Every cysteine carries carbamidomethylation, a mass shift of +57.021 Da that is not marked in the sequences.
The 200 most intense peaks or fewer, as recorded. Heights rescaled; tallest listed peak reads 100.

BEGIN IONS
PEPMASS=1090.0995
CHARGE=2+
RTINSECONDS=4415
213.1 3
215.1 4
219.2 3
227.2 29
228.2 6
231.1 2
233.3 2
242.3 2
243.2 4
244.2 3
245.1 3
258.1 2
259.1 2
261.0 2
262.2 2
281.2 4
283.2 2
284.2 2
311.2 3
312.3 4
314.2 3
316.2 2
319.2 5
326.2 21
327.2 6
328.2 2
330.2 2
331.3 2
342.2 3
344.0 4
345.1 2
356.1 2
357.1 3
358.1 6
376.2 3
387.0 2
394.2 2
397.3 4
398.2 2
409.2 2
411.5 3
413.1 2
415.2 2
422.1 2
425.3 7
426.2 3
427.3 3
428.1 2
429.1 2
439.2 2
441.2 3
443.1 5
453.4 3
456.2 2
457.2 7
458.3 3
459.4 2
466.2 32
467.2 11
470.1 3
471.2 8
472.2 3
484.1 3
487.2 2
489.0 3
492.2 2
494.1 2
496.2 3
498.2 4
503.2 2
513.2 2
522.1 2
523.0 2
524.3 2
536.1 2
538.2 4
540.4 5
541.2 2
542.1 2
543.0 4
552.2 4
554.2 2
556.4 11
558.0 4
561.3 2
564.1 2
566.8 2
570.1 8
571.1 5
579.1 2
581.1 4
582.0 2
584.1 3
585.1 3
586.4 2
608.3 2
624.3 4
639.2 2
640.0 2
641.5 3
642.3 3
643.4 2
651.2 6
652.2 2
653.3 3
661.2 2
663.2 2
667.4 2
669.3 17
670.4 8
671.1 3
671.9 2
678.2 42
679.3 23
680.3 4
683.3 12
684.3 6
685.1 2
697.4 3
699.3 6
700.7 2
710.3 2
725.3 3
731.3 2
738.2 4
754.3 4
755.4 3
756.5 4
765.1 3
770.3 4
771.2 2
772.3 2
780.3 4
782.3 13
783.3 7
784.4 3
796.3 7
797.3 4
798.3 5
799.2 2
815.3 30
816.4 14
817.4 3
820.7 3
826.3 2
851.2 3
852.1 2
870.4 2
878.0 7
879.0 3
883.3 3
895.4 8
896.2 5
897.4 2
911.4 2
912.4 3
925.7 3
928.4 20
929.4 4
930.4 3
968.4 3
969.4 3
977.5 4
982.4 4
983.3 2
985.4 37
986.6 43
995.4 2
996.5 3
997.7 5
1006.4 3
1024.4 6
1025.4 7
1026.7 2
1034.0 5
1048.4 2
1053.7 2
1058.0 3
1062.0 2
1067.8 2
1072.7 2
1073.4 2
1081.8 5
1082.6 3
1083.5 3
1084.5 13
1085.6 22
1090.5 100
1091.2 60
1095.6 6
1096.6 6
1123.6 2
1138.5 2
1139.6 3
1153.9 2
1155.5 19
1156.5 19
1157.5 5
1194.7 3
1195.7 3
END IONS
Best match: LLVVDELLEAVGLHPDFGSR
Est. probability: 0.90
PTMs: none | Bonds covered: 15 of 19 | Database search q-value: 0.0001 | From protein: Putative oligopeptide transport ATP-binding protein YkfD (ykfD, C0SP98) | Protein positions: 128-147 | Order not shown by the fragments: D5-E6, G18-R20
Interpreted peaks: y3 = 319.2, y4 = 466.2, y5 = 581.1, y6 = 678.2, y7 = 815.3, y8 = 928.4, y9 = 985.4, y10 = 1084.5, y11 = 1155.5, y13 2+ = 699.3, y16 2+ = 878.0, b2 = 227.2, b3 = 326.2, b4 = 425.3, b6 = 669.3, b7 = 782.3, b8 = 895.4, b9 = 1024.4, b10 = 1095.6, y5-NH3 = 564.1, y6-NH3 = 661.2, y9-NH3 = 968.4, y11-NH3 = 1138.5, a4 = 397.3, a7 = 754.3, a9 = 996.5, y4 iso1 = 467.2, y5 iso1 = 582.0, b6 iso1 = 670.4, y6 iso1 = 679.3, b7 iso1 = 783.3, y7 iso1 = 816.4, b8 iso1 = 896.2, y8 iso1 = 929.4

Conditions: This sample is of Bacillus subtilis subsp. subtilis NCIB 3610 = ATCC 6051 = DSM 10 origin. Sample details: strain: NCIB 3610; material: pellicle biofilm cells; time: 32 h. Digestion was done with trypsin. The fragmentation method was HCD. Fragments were measured at unit resolution, so match them within 0.5 m/z.